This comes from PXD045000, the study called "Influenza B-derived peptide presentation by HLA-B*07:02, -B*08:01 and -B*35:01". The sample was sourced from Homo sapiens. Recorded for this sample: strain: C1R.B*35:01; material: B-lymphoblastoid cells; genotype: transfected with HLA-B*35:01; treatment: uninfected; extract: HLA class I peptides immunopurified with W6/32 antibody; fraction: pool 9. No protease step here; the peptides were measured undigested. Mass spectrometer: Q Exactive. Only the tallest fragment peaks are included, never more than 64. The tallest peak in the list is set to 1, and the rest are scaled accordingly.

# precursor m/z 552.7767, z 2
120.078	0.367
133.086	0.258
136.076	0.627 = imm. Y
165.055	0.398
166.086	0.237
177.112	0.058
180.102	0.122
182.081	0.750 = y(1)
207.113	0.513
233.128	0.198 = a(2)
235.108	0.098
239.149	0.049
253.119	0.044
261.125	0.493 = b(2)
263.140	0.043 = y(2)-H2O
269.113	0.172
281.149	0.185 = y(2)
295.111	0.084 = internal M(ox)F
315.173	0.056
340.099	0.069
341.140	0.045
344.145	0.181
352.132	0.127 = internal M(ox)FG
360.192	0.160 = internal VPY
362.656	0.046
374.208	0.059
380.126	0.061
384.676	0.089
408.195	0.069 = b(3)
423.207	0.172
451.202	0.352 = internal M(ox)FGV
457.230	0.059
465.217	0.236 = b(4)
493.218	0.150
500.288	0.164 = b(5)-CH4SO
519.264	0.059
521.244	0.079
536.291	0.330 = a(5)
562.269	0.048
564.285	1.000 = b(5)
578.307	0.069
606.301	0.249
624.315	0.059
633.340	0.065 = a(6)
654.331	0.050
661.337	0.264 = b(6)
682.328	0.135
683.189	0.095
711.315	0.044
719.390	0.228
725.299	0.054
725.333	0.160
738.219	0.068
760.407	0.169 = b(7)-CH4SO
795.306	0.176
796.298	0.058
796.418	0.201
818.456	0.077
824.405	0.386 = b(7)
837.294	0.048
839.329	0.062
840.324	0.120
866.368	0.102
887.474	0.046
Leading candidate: IM(ox)FGVPYVY
Posterior probability: 99%
Next best: none close
Chemical formula: C55H77N9O13S; Calculated mass: 1103.5362 Da; Intensity explained: 50%; Backbone bonds with an ion: 7 of 8; Measured neutral mass: 1103.539 Da; Residues whose order the peaks leave open: I1-M2